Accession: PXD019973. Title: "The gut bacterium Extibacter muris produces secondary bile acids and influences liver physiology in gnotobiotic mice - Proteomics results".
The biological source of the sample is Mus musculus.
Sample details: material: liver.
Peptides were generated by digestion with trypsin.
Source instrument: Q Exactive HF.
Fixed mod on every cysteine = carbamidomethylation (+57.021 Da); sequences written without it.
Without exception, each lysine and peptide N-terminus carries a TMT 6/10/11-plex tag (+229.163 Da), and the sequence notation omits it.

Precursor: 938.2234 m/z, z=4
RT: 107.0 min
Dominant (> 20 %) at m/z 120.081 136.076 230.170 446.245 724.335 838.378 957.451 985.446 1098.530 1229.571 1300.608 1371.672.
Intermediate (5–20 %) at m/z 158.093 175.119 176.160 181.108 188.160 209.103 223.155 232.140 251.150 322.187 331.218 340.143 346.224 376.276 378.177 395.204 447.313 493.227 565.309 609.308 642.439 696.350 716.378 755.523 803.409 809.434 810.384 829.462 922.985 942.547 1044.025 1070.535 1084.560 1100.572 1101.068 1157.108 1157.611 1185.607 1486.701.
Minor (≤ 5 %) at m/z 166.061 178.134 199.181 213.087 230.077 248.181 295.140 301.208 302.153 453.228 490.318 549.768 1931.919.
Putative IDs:
- TDYDNFLMAHLINEKDGETFQLMGLYGR (firm, 99%)
Modified residues: only the fixed ones | Formula: C162[13C]8H259N39[15N]2O50S2 | Calculated mass: 3748.8635 Da | Error: +0.3 ppm | Matched intensity: 86% | Backbone bonds with an ion: 22 of 27 | Residues the ladder does not order: N13-K15, G17-E18, F20-Q21, G24-L25
What each peak is: 120.081 (F immonium); 136.076 (Y immonium); 158.093 (y1-NH3); 175.119 (y1); 181.108 (internal AH-CO); 209.103 (internal AH); 223.155 (internal HL-CO); 230.077 (internal DN); 230.170 (intact tag); 232.140 (y2); 251.150 (internal HL); 302.153 (internal LMG); 322.187 (internal AHL); 331.218 (b1); 340.143 (internal MAH); 378.177 (y3-NH3); 395.204 (y3); 446.245 (b2); 453.228 (internal LMAH); 565.309 (y5); 609.308 (b3); 696.350 (y6); 716.378 (internal NEKD); 724.335 (b4); 809.434 (y7); 810.384 (a5); 838.378 (b5); 957.451 (a6); 985.446 (b6); 1044.025 (y16++); 1070.535 (a7); 1084.560 (y9); 1098.530 (b7); 1100.572 (y17++); 1101.068 (y17++ isotope); 1157.108 (y18++); 1157.611 (y18++ isotope); 1185.607 (y10); 1229.571 (b8); 1300.608 (b9); 1371.672 (y12); 1486.701 (y13)